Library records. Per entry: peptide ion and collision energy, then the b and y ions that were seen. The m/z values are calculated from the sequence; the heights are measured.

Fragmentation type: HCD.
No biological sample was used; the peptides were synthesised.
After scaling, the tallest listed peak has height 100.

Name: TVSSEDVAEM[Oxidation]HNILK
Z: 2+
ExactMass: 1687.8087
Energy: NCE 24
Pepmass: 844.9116
data:
  147.113: 10  # y1
  201.123: 22  # b2
  260.197: 14  # y2
  288.155: 7  # b3
  373.281: 4  # y3
  487.324: 10  # y4
  504.230: 4  # b5
  593.300: 2  # y10 2+
  619.257: 14  # b6
  624.383: 9  # y5
  657.822: 2  # y11 2+
  658.775: 3  # b12 2+
  701.338: 27  # y12 2+
  715.317: 9  # b13 2+
  718.325: 5  # b7
  744.854: 100  # y13 2+
  771.418: 10  # y6
  771.859: 3  # b14 2+
  789.362: 3  # b8
  794.388: 7  # y14 2+
  900.461: 16  # y7
  971.498: 44  # y8
  1070.566: 16  # y9
  1185.593: 22  # y10
  1202.499: 4  # b11
  1314.636: 7  # y11
  1316.542: 5  # b12
  1401.668: 7  # y12
  1429.626: 10  # b13
  1488.700: 21  # y13
  1542.710: 9  # b14

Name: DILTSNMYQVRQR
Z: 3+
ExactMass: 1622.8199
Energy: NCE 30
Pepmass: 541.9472
data:
  175.119: 3  # y1
  229.118: 19  # b2
  303.178: 1  # y2
  342.202: 3  # b3
  343.706: 1  # y5 2+
  425.238: 2  # y6 2+
  443.250: 1  # b4
  490.758: 2  # y7 2+
  530.282: 1  # b5
  547.780: 5  # y8 2+
  558.347: 1  # y4
  591.296: 29  # y9 2+
  641.820: 68  # y10 2+
  686.406: 1  # y5
  698.362: 100  # y11 2+
  1165.556: 1  # b10

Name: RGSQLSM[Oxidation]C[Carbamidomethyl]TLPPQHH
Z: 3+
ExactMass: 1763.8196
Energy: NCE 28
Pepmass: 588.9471
data:
  156.077: 9  # y1
  293.136: 3  # y2
  308.154: 29  # y5 2+
  388.690: 5  # b7 2+
  429.220: 7  # b4
  468.705: 2  # b8 2+
  518.247: 13  # y4
  519.229: 8  # b9 2+
  542.305: 12  # b5
  615.300: 100  # y5
  629.337: 8  # b6
  728.384: 7  # y6
  776.372: 14  # b7
  805.382: 11  # b14 2+
  829.432: 4  # y7
  936.403: 3  # b8
  989.462: 5  # y8
  1037.450: 11  # b9
  1150.534: 7  # b10